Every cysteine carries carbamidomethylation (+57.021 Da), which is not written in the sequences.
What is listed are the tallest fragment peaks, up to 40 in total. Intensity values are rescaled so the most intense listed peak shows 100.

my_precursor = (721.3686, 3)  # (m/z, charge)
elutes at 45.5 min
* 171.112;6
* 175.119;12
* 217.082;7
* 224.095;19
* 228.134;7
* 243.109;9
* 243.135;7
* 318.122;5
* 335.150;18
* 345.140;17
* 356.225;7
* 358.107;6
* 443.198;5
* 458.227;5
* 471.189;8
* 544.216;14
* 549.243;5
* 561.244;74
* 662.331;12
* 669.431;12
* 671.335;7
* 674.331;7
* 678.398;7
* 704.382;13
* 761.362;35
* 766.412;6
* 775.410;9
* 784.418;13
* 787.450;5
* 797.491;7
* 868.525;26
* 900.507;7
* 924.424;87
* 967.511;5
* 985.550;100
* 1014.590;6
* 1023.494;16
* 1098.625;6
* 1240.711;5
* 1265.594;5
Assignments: 924.424: y7, 561.244: y4, 761.362: y6, 335.150: y2, 345.140: internal AEGS, 1023.494: y8, 544.216: y4-NH3, 784.418: b8, 175.119: y1, 243.109: internal NQ, 228.134: internal VQ, 674.331: y5, 671.335: b7, 171.112: b2, 766.412: b8-H2O, 1265.594: y10, 318.122: y2-NH3
Call: VAEGSVQIINQVYSIPECR
ID confidence: firm, 99%
Next best: none close
Theoretical neutral mass: 2161.0838 Da
Error: +0.1 ppm
Explained intensity: 54%
Organism: Mus musculus
Stretches of unproven order: V1-A2, E3-Q7, N10-Q11, P16-E17

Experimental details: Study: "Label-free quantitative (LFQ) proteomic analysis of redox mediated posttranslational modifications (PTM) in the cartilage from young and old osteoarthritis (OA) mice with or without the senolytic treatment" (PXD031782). The sample material stems from Mus musculus. Digested with trypsin. Spectra were acquired on Q Exactive HF.